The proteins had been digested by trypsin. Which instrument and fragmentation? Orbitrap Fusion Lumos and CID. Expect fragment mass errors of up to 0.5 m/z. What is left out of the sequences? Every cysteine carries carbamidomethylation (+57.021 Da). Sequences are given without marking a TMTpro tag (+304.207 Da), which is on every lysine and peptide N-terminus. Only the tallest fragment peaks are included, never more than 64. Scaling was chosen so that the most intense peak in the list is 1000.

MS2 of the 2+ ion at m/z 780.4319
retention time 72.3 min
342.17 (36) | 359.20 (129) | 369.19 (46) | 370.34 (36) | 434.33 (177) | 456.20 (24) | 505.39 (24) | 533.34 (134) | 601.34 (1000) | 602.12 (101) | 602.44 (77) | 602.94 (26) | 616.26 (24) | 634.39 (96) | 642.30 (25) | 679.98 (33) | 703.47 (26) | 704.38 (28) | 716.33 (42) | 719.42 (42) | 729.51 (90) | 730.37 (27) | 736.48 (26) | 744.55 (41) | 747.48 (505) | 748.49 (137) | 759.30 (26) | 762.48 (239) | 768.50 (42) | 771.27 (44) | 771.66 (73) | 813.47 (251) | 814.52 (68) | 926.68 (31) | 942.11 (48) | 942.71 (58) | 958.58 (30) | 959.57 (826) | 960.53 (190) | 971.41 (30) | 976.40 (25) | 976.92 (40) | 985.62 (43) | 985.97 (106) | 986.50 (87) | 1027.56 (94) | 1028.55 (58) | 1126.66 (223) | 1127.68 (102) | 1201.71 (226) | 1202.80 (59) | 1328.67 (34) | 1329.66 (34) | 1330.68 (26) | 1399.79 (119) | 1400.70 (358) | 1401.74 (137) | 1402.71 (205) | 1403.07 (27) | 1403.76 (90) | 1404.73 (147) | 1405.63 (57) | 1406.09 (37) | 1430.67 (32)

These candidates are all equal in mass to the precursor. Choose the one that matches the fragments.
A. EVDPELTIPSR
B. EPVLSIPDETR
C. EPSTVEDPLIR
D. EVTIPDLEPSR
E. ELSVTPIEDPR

(D)
Looking at matched b and y ions, we get 6 for A, 3 for B, 4 for C, 13 for D and 4 for E.

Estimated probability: 99%
Peak assignments: y(3) = 359.20 | y(5) = 601.34 | y(6) = 716.33 | y(7) = 813.47 | y(9) = 1027.56 | y(10) = 1126.66 | b(1) = 434.33 | b(2) = 533.34 | b(3) = 634.39 | b(4) = 747.48 | b(6) = 959.57 | b(8) = 1201.71 | y(3)-NH3 = 342.17 | b(4)-H2O = 729.51 | a(2) = 505.39 | a(4) = 719.42 | b(4)-H2O iso1 = 730.37 | b(4) iso1 = 748.49 | y(7) iso1 = 814.52 | b(6) iso1 = 960.53 | y(9) iso1 = 1028.55 | y(10) iso1 = 1127.68 | b(8) iso1 = 1202.80